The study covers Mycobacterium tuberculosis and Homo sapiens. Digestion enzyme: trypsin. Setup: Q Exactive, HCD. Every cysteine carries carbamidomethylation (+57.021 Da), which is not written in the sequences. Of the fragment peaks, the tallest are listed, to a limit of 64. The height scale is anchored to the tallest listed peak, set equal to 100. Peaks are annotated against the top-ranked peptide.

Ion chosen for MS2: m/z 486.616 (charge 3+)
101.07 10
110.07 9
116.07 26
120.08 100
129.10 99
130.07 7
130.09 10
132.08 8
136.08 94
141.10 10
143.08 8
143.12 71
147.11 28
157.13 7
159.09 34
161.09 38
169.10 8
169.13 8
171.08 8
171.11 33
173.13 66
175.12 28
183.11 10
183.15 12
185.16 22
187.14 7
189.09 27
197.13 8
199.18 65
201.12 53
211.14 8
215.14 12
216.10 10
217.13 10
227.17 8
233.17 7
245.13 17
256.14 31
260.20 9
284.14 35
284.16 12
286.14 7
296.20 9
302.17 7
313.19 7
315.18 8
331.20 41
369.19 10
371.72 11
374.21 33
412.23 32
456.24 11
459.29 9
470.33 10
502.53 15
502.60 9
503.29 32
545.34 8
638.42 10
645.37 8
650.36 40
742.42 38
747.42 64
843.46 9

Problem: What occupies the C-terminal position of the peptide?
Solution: That is lysine (K).

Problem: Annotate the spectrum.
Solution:
129.10 y1-18
331.20 y3
161.09 a2
742.42 y6
159.09 imm(W)
147.11 y1
189.09 b2
284.16 b3-18
371.72 y6^2
130.09 y1-17
843.46 y7
459.29 y4
171.08 b2-18
645.37 y5
313.19 y3-18
302.17 b3

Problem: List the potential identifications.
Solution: TSIISLTPWKPSK [high, 99%]